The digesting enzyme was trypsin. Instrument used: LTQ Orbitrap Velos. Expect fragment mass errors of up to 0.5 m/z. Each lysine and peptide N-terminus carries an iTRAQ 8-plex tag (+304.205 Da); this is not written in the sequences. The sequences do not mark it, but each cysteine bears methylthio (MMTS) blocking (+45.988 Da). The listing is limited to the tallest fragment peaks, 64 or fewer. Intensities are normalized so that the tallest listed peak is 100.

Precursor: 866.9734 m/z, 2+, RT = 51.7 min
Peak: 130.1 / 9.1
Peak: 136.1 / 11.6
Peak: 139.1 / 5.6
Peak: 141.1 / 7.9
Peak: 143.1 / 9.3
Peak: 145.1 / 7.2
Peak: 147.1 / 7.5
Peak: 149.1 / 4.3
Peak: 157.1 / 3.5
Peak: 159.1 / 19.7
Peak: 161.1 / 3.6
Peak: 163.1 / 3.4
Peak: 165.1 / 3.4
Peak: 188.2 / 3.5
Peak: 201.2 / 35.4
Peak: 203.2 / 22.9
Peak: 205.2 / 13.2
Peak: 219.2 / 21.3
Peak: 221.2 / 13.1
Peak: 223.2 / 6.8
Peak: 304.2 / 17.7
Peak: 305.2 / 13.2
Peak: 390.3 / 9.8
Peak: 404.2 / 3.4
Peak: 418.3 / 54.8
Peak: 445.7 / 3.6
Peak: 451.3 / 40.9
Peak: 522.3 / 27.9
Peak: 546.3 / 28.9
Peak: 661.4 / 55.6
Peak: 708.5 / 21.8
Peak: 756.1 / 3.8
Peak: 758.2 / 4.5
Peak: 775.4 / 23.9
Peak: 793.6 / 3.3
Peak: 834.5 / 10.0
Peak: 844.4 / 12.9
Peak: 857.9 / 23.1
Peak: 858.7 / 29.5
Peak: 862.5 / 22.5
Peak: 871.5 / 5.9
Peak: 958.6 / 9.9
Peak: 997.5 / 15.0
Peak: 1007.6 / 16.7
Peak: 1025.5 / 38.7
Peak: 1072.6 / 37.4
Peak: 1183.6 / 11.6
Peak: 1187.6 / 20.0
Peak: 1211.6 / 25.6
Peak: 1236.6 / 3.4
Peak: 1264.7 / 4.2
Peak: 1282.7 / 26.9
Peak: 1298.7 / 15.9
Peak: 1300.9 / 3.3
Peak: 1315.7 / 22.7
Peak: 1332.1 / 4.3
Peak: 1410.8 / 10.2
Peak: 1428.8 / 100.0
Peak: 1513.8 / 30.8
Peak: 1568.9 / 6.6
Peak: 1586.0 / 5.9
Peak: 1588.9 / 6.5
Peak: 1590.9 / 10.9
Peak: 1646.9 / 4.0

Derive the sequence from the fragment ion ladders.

Precursor record: m/z 866.9734 | charge 2+ | neutral mass 1731.932 Da.

y ladder as read from the C-terminus, with water plus a proton (19.018) as the base:
y1 451.3: +432.3 = K(+304.21)
y2 522.3: +71.0 = A
y3 708.5: +186.2 = W
y4 871.5: +163.0 = Y
y5 958.6: +87.1 = S
y6 1072.6: +114.0 = N
y7 1187.6: +115.0 = D
y8 1315.7: +128.1 = Q
What remains between the final y ion and the whole peptide (MH+)? 417.2 = L/I with the terminal +304.21

b ladder as read from the N-terminus, with a proton (1.007) as the base:
b1 418.3: +417.3 = L/I with the terminal +304.21
b2 546.3: +128.0 = Q
b3 661.4: +115.1 = D
b4 775.4: +114.0 = N
b5 862.5: +87.1 = S
b6 1025.5: +163.0 = Y
b7 1211.6: +186.1 = W
b8 1282.7: +71.1 = A
What remains between the final b ion and the whole peptide (MH+, less water)? 432.2 = K(+304.21)

Calculated mass 1731.941 Da; matched peptide LQDNSYWAK. The ladders do not distinguish L from I.

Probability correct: 0.99
Fragment annotation: 136.1 imm. Y; 159.1 imm. W; 390.3 a1; 418.3 b1; 451.3 y1; 522.3 y2; 546.3 b2; 661.4 b3; 708.5 y3; 775.4 b4; 834.5 a5; 844.4 b5-H2O; 857.9 parent-H2O++; 862.5 b5; 871.5 y4; 958.6 y5; 997.5 a6; 1007.6 b6-H2O; 1025.5 b6; 1072.6 y6; 1183.6 a7; 1187.6 y7; 1211.6 b7; 1264.7 b8-H2O; 1282.7 b8; 1298.7 y8-NH3; 1315.7 y8